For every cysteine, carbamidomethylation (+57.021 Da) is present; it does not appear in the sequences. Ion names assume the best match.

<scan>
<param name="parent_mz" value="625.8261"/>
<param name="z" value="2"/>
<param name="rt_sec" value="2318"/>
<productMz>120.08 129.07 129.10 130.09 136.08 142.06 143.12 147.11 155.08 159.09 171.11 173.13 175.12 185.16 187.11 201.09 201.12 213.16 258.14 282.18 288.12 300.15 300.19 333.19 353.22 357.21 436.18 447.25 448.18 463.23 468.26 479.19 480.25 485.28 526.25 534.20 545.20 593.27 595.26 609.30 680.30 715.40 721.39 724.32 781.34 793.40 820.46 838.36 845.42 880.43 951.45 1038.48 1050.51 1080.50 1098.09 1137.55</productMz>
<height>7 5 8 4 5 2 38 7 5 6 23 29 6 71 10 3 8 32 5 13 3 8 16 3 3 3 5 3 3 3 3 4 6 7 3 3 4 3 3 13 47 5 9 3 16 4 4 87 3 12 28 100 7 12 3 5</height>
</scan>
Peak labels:
mz,ion
120.08,immonium F
143.12,internal LG-CO
171.11,internal LG
173.13,internal SL-CO
175.12,y(1)
185.16,a(2)
187.11,internal VS
201.12,internal SL
213.16,b(2)
258.14,internal SLG
282.18,b(3)-H2O
300.19,b(3)
333.19,y(3)
463.23,y(4)-NH3
480.25,y(4)
609.30,y(5)
724.32,y(6)
781.34,y(7)
838.36,y(8)
951.45,y(9)
1038.48,y(10)
1137.55,y(11)
Top candidate: LVSLGGDEFGTR
Estimated confidence: probable, 90%
Alternatives: none close
Mods: none
Chemical formula: C54H87N15O19
Precursor error: +5.9 ppm
Backbone bonds with an ion: 10 of 11
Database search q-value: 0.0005
Protein: Arginyl-tRNA--protein transferase 1 (ate-1, P90914)
Location: 240-251
Taxon: Caenorhabditis elegans
Precursor neutral mass: 1249.638 Da
Order taken from the database: G10-T11

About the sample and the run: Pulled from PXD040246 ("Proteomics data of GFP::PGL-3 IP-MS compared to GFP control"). Origin (species): Caenorhabditis elegans. Experimental condition: material: embryos; treatment: heat stress (26 °C); extract: GFP-Trap immunoprecipitation. The digesting enzyme was trypsin. These are HCD spectra acquired on Orbitrap Exploris 480.